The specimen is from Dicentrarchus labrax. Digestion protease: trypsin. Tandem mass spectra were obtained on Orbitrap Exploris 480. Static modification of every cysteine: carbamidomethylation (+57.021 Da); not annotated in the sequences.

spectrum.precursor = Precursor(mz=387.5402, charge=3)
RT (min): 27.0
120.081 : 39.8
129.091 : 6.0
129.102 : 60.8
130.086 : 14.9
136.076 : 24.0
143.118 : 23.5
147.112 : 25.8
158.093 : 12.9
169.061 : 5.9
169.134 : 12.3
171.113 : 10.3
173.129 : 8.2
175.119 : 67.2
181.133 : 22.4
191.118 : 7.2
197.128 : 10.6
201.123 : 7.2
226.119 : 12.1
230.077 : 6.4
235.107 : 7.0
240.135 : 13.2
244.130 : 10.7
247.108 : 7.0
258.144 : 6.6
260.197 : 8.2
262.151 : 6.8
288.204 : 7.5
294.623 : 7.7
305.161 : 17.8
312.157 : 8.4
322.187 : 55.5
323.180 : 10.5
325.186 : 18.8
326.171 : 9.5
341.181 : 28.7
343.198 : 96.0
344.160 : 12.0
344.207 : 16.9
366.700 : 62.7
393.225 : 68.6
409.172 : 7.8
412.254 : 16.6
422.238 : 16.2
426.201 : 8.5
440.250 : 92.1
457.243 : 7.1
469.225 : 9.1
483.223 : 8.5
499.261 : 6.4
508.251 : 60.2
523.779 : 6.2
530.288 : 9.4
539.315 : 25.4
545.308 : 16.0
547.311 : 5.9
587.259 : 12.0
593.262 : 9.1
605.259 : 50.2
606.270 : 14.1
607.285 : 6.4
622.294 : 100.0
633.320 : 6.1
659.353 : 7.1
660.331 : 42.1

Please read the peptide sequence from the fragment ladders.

The precursor is at m/z 387.5402, its charge is 3+, and its neutral mass is 1159.599 Da.

Series: y; read from: C-terminus; start: water plus a proton (19.018):
y1 175.119: +156.101 = R
y2 322.187: +147.068 = F
y3 393.225: +71.038 = A
y4 508.251: +115.026 = D
y5 622.294: +114.043 = N
Between the last y ion and the whole peptide (MH+): 538.31 = residues left unassigned

We read the b series from the N-terminus, starting from a proton (1.007):
b2 244.130: +243.123 = perhaps D + K, or R + S (order unknown)
b3 343.198: +99.068 = V
b4 440.250: +97.052 = P
b5 539.315: +99.065 = V

These steps get as far as <gap 243.123>VPVNDAFR, leaving the gaps open.

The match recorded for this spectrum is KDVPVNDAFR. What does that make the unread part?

- KD: calculated 243.122, observed 243.123
Its calculated mass is 1159.599 Da, and the precursor gives 1159.599.

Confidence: 99%
Marked peaks:
imm F: 120.081
y1-NH3: 158.093
int(VP-CO): 169.134
y1: 175.119
int(VP): 197.128
b2-H2O: 226.119
int(ND): 230.077
b2: 244.130
y2-NH3: 305.161
int(DVP): 312.157
y2: 322.187
b3-H2O: 325.186
b3-NH3: 326.171
b3: 343.198
y3: 393.225
a4: 412.254
b4-H2O: 422.238
int(PVND): 426.201
b4: 440.250
y4: 508.251
b5: 539.315
y5: 622.294